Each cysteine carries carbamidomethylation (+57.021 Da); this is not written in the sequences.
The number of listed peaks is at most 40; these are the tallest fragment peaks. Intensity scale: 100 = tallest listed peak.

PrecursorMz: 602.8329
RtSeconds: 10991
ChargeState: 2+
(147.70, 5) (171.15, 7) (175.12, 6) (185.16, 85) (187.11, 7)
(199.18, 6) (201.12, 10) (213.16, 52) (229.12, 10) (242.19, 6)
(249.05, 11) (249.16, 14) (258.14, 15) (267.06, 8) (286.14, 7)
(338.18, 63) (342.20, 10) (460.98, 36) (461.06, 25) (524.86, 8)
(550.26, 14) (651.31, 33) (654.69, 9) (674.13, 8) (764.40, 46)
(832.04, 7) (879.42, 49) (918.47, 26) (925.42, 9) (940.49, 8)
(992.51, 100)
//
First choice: VILDLTPN[+0.9840]YR (secure)
PTMs: deamidation on N8
Molecular formula: C55H89N13O17
Mass error: +1.1 ppm
Share of listed intensity explained: 68%
Bond coverage: 7 of 9
Protein's organism: Homo sapiens
Precursor neutral mass: 1203.651 Da
What each peak is:
  175.12 y1
  185.16 a2
  201.12 internal LD-CO
  213.16 b2
  229.12 internal LD
  338.18 y2
  342.20 internal ILD
  550.26 y4
  651.31 y5
  764.40 y6
  879.42 y7
  992.51 y8

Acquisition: The sample comes from Homo sapiens. SILAC arginine labelling, urea lysis, 1:1 mixing, Lys-C and trypsin digestion, HILIC peptide fractionation, nano reversed-phase C18 50 cm column LC-MS/MS on a Q Exactive, Top10 data-dependent acquisition. Conditions of this sample: strain: U2OS; material: whole cell lysate; method: SILAC (light vs heavy arginine), Q Exactive Top10 DDA. Protein cleavage by trypsin. Precursor fragmentation: HCD.